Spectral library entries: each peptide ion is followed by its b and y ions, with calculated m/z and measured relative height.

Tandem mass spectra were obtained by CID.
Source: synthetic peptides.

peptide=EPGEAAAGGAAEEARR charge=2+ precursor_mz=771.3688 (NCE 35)
```text
402.257/2 y3
531.300/3 y4
565.289/14 y12++
629.810/1 y13++
658.321/19 y14++
706.847/100 y15++
916.460/1 y9
1011.438/1 b12
1367.619/2 b15
```

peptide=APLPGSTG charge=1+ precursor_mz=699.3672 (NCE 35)
```text
418.193/100 y5
436.255/2 b5
523.287/4 b6
531.277/13 y6
624.335/6 b7
628.330/2 y7
```

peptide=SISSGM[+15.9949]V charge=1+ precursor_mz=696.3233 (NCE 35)
```text
265.122/10 y2
322.143/10 y3
409.175/18 y4
432.209/4 b5
496.207/100 y5
579.244/41 b6
609.291/2 y6
```

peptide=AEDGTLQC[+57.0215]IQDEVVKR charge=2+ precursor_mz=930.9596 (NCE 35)
```text
303.214/5 y2
373.135/1 b4
402.282/10 y3
474.183/1 b5
501.351/7 y4
587.267/4 b6
630.393/40 y5
637.830/1 y10++
694.372/14 y11++
715.326/5 b7
744.896/3 y12++
745.420/22 y6
773.406/100 y13++
830.920/54 y14++
843.904/1 b15++
873.479/29 y7
875.356/31 b8
895.441/12 y15++
986.563/16 y8
988.440/9 b9
1116.499/4 b10
1146.594/45 y9
1231.526/13 b11
1274.652/30 y10
1360.568/1 b12
1387.736/8 y11
1459.637/4 b13
1488.784/2 y12
1558.705/4 b14
```

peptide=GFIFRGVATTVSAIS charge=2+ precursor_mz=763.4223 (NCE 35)
```text
219.134/2 y2
377.203/6 y4
476.271/2 y5
531.301/2 y11++
575.324/4 b11++
577.319/18 y6
604.835/7 y12++
618.840/8 b12++
621.351/7 b5
654.359/58 b13++
661.377/15 y13++
678.372/8 b6
710.901/100 b14++
734.912/6 y14++
749.404/8 y8
777.441/18 b7
848.478/17 b8
905.494/3 y10
949.525/17 b9
1050.573/7 b10
1061.595/1 y11
1149.641/35 b11
1208.663/3 y12
1236.674/7 b12
1307.711/25 b13
1321.747/2 y13
```

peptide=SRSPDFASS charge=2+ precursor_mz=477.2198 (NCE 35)
```text
193.082/15 y2
244.140/2 b2
264.119/2 y3
331.172/1 b3
381.182/8 b7++
411.187/10 y4
424.698/100 b8++
543.252/5 b5
623.267/1 y6
690.321/9 b6
710.299/4 y7
761.358/43 b7
848.390/9 b8
```

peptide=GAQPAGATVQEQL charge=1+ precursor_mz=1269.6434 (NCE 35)
```text
517.262/3 y4
553.273/2 b7
616.330/2 y5
654.321/3 b8
717.378/6 y6
753.389/15 b9
788.415/2 y7
845.436/10 y8
881.448/16 b10
916.473/2 y9
1010.490/29 b11
1013.526/100 y10
1138.549/35 b12
1141.585/16 y11
```

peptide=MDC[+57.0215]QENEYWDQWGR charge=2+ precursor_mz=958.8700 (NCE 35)
```text
407.105/6 b3
418.220/43 y3
505.728/2 y7++
535.164/8 b4
546.278/42 y4
627.270/2 y9++
661.305/99 y5
664.207/18 b5
755.821/2 y11++
778.249/11 b6
835.836/56 y12++
847.385/100 y6
893.350/7 y13++
907.292/28 b7
1010.448/84 y7
1070.355/29 b8
1139.490/27 y8
1253.533/42 y9
1256.435/36 b9
1371.462/20 b10
1382.576/18 y10
1499.520/14 b11
1510.635/10 y11
1670.665/2 y12
1685.599/20 b12
1742.621/4 b13
```

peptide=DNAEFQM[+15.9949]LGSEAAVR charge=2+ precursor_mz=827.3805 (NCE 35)
```text
274.187/10 y2
301.114/5 b3
345.224/18 y3
401.725/2 y8++
416.262/25 y4
430.157/13 b4
539.271/2 y10++
545.304/18 y5
577.225/16 b5
612.806/10 y11++
632.336/30 y6
677.327/11 y12++
689.358/100 y7
705.284/10 b6
712.846/31 y13++
769.867/5 y14++
802.442/41 y8
852.319/14 b7
949.477/52 y9
965.403/33 b8
1022.425/10 b9
1077.536/53 y10
1109.457/8 b10
1224.604/60 y11
1238.499/11 b11
1309.536/18 b12
1353.647/13 y12
1380.574/13 b13
1479.642/32 b14
```

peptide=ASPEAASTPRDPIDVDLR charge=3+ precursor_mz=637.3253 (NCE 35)
```text
288.203/20 y2
527.246/10 b6
598.325/20 y10++
648.849/20 y11++
692.365/40 y12++
727.884/40 y13++
763.402/30 y14++
812.378/20 b9
827.462/10 y7
876.450/100 y16++
```

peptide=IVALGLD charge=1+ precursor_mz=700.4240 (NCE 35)
```text
213.160/4 b2
247.129/2 y2
284.197/17 b3
304.150/3 y3
397.281/13 b4
417.234/25 y4
454.302/48 b5
488.271/29 y5
567.386/100 b6
587.340/3 y6
```

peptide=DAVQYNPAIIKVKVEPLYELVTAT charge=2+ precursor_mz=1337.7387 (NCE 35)
```text
391.219/1 y4
414.198/4 b4
504.303/10 y5
577.262/23 b5
633.345/3 y6
681.879/5 y12++
691.305/24 b6
731.414/5 y13++
770.448/13 b14++
788.357/6 b7
795.461/2 y14++
796.409/4 y7
834.970/2 b15++
859.394/28 b8
883.496/4 b16++
908.545/2 y16++
909.493/3 y8
940.038/7 b17++
944.064/10 y17++
972.479/74 b9
992.590/4 y18++
1006.546/14 y9
1021.570/6 b18++
1049.612/14 y19++
1085.563/62 b10
1131.143/7 y20++
1135.588/14 y10
1142.633/27 b20++
1192.167/73 b21++
1195.172/3 y21++
1213.658/7 b11
1234.656/14 y11
1242.691/35 b22++
1244.707/18 y22++
1278.210/100 b23++
1280.225/41 y23++
1312.726/63 b12
1362.751/14 y12
1440.821/22 b13
1461.820/12 y13
1539.889/30 b14
1589.915/29 y14
1668.932/79 b15
1702.999/30 y15
1765.985/4 b16
1816.083/6 y16
1879.069/12 b17
1887.120/3 y17
1984.173/27 y18
```